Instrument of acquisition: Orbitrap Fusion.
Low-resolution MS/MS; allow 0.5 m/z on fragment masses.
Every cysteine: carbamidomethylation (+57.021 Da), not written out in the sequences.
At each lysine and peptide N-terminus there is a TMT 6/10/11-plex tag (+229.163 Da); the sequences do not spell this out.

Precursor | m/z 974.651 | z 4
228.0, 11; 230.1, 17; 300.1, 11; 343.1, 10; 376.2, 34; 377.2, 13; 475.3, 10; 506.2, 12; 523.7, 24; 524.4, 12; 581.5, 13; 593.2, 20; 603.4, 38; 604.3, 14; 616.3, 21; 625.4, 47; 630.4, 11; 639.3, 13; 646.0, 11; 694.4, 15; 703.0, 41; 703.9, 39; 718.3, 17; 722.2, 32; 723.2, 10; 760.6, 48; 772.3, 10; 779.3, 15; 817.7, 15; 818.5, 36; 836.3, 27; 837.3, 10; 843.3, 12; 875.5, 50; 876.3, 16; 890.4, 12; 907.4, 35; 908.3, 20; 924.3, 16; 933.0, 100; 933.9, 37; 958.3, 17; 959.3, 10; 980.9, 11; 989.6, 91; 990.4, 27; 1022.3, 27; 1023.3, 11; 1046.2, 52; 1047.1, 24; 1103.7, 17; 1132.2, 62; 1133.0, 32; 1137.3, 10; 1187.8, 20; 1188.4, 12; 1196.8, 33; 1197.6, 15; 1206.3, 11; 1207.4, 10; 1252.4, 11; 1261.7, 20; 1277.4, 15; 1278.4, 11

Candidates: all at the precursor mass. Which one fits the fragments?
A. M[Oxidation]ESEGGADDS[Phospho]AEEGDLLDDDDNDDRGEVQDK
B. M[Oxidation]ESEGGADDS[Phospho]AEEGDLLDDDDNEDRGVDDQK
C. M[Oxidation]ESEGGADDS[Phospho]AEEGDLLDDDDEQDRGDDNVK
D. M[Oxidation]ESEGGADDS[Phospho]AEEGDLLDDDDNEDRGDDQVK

Candidate D: M[Oxidation]ESEGGADDS[Phospho]AEEGDLLDDDDNEDRGDDQVK. Count the b and y ions that match: 23 for A, 25 for B, 23 for C and 28 for D.

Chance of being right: 99%
Ions assigned:
376.2  y1
475.3  y2
603.4  y3
718.3  y4
890.4  y6
523.7  y7++
581.5  y8++
703.0  y10++
875.5  y13++
933.0  y14++
989.6  y15++
1046.2  y16++
1103.7  y17++
1132.2  y18++
1196.8  y19++
506.2  b2
593.2  b3
722.2  b4
779.3  b5
836.3  b6
907.4  b7
1022.3  b8
1137.3  b9
1206.3  b10-H3PO4
1277.4  b11-H3PO4
604.3  y3 M+1
723.2  b4 M+1
837.3  b6 M+1
908.3  b7 M+1
1023.3  b8 M+1
1207.4  b10-H3PO4 M+1
1278.4  b11-H3PO4 M+1